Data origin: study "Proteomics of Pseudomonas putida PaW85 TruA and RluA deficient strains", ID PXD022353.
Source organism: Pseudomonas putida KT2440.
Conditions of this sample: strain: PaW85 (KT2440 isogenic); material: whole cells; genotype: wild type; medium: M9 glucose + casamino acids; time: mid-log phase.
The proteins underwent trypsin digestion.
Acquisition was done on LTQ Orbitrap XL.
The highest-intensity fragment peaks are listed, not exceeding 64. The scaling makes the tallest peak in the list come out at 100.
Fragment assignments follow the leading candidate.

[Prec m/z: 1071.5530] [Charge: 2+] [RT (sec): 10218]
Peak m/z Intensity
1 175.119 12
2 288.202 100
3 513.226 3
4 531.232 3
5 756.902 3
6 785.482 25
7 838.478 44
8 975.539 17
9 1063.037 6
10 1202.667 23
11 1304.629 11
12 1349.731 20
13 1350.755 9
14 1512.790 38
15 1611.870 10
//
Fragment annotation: y1 at 175.12, b6-H2O at 513.23, y14++ at 756.90, y8 at 838.48, y9 at 975.54, p-NH3++ at 1063.04, y12 at 1202.67, b13 at 1304.63, y13 at 1349.73, y14 at 1512.79, y15 at 1611.87
Putative peptide: STGADVVYFGGLHPEAGPLVR (90%)
Formula: C97H148N26O29
Monoisotopic mass: 2141.0906 Da
Mass error: +0.4 ppm
Bonds covered: 7 of 20
Neutral mass: 2141.091 Da
Residues whose order the peaks leave open: S1-V6, G10-L12, P14-V20